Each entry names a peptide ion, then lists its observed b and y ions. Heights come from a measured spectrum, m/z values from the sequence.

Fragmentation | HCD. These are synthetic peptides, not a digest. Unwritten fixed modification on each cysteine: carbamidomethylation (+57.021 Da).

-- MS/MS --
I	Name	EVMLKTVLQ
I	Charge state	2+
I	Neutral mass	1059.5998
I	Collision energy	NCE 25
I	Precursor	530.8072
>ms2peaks
147.076[100] y1
229.118[38] b2
260.160[33] y2
360.159[8] b3
457.773[6] b8++
473.243[3] b4
588.372[16] y5
601.338[3] b5
701.456[20] y6
801.454[18] b7
832.496[57] y7
914.538[44] b8

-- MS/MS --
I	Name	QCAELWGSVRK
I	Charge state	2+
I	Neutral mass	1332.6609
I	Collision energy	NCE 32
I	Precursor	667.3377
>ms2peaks
147.113[4] y1
289.096[21] b2
303.214[6] y2
360.134[7] b3
366.711[3] y6++
402.282[5] y3
423.253[4] y7++
487.775[3] y8++
489.176[9] b4
489.314[10] y4
523.293[6] y9++
546.336[88] y5
594.285[43] b10++
602.260[4] b5
603.308[12] y10++
732.415[100] y6
845.499[52] y7
974.542[32] y8
1045.579[56] y9
1205.609[10] y10

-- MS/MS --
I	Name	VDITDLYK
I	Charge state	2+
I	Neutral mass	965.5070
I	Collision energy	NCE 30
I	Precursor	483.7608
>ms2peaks
147.113[22] y1
215.103[40] b2
310.176[28] y2
328.187[2] b3
376.713[3] y6++
423.260[23] y3
429.234[1] b4
538.287[18] y4
544.261[1] b5
639.335[58] y5
657.345[2] b6
752.419[82] y6
867.446[100] y7

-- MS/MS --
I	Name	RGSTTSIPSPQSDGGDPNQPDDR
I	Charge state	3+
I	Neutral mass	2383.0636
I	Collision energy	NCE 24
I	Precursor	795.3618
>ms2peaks
175.119[4] y1
290.146[9] y2
352.190[1] b7++
400.717[2] b8++
405.173[1] y3
421.194[26] y7++
478.707[1] y8++
492.759[1] b10++
502.226[55] y4
535.729[2] y10++
556.788[3] b11++
590.289[9] b6
593.242[1] y11++
600.304[4] b12++
630.284[5] y5
636.758[6] y12++
686.329[3] b14++
703.373[100] b7
714.839[1] b15++
744.327[3] y6
749.314[49] y14++
772.353[3] b16++
792.830[2] y15++
800.426[1] b8
841.356[93] y16++
841.380[93] y7
877.901[1] b18++
887.458[51] b9
897.898[2] y17++
941.930[16] b19++
956.407[4] y8
1013.428[7] y9
1070.450[12] y10
1112.569[9] b11
1185.477[9] y11
1199.601[3] b12
1272.509[14] y12
1314.628[3] b13
1371.650[1] b14
1400.567[2] y13
1428.671[1] b15
1497.620[3] y14
1543.698[12] b16
1681.705[1] y16

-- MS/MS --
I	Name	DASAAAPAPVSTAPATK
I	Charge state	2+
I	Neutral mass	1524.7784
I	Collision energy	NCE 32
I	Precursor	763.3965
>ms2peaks
147.113[3] y1
187.071[8] b2
248.160[2] y2
274.103[7] b3
345.140[13] b4
416.178[28] b5
416.250[31] y4
436.248[12] y9++
487.215[10] b6
487.287[5] y5
520.293[5] y11++
555.811[2] y12++
584.267[2] b7
588.335[6] y6
675.367[10] y7
871.488[29] y9
942.525[6] y10
1039.578[100] y11
1110.615[19] y12
1181.652[7] y13

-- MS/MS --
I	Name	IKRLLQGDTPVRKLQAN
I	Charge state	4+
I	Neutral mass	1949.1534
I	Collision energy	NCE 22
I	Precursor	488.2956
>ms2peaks
121.597[1] b2++
133.061[36] y1
204.098[17] y2
242.186[5] b2
312.731[24] b5++
374.893[2] b10+++
376.761[17] b6++
405.271[3] b7++
442.909[5] y12+++
459.949[5] b12+++
462.785[64] b8++
463.283[29] y8++
502.647[7] b13+++
511.371[6] b4
513.309[20] b9++
513.806[83] y9++
540.342[8] b14+++
570.332[63] y15+++
583.028[16] b15+++
599.831[49] y11++
606.707[47] b16+++
613.030[100] y16+++
624.456[4] b5
663.860[22] y12++
689.420[3] b12++

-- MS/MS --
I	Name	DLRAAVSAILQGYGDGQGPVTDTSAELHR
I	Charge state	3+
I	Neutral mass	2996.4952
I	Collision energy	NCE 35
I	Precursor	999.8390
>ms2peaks
175.119[92] y1
229.118[9] b2
312.178[23] y2
385.219[8] b3
425.262[38] y3
527.294[14] b5
554.305[15] y4
613.312[8] y11++
625.342[25] y5
626.362[18] b6
712.374[30] y6
713.394[22] b7
784.431[87] b8
813.421[100] y7
897.515[96] b9
928.448[50] y8
1010.599[39] b10
1029.496[87] y9
1128.564[17] y10
1138.658[29] b11
1195.679[24] b12
1225.617[51] y11
1282.639[72] y12
1358.743[8] b13
1415.764[11] b14
1467.719[19] y14
1530.791[17] b15
1639.767[8] y16

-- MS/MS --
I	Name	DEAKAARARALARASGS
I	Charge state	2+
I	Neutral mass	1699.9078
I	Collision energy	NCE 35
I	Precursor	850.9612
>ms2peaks
245.077[8] b2
316.114[3] b3
477.242[3] y5
515.246[2] b5
548.279[3] y6
593.842[3] y12++
629.360[3] y13++
661.363[3] y7
690.895[8] b13++
693.408[3] y14++
726.413[3] b14++
728.926[40] y15++
732.400[10] y8
742.384[4] b7
769.929[3] b15++
793.448[100] y16++
798.440[25] b16++
813.421[5] b8
888.501[3] y9
959.538[5] y10

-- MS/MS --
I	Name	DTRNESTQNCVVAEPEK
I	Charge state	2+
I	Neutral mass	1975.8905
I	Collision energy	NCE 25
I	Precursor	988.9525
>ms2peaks
147.113[2] y1
373.183[3] b3
373.208[47] y3
502.251[5] y4
573.288[9] y5
603.744[4] b10++
616.269[3] b5
672.356[5] y6
702.812[2] b12++
802.852[2] b14++
931.439[100] y16++
931.455[100] y8
1046.450[3] b9
1305.549[4] b11
1404.617[10] b12
1475.654[10] b13
1604.697[34] b14
1604.722[34] y14

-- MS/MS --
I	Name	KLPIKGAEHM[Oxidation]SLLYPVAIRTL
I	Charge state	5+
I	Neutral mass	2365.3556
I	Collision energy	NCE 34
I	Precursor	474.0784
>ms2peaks
132.102[7] y1
233.150[2] y2
242.186[8] b2
251.671[1] y4++
287.190[1] y5++
339.239[2] b3
374.543[1] b10+++
385.250[9] y7++
389.251[11] y3
403.553[12] b11+++
441.248[14] b12+++
452.323[1] b4
478.943[6] b13+++
487.793[1] b9++
502.335[23] y4
533.297[1] b14+++
561.310[4] b10++
573.372[100] y5
580.418[1] b5
596.322[5] y16+++
604.826[12] b11++
661.368[33] b12++
672.440[15] y6
717.911[38] b13++
769.493[6] y7
799.442[4] b14++
974.578[1] b9

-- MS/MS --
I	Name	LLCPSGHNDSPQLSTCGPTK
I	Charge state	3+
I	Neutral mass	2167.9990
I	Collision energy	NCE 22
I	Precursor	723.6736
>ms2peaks
147.113[1] y1
227.175[13] b2
387.206[26] b3
402.235[1] y4
541.240[4] b10++
544.774[22] y10++
562.265[2] y5
588.290[1] y11++
653.796[16] b12++
663.313[4] y6
710.338[10] b13++
750.345[17] y7
843.381[1] y16++
863.429[10] y8
891.907[100] y17++
971.923[73] y18++
991.488[3] y9
1028.465[4] y19++
1081.473[11] b10
1088.541[6] y10
1306.584[1] b12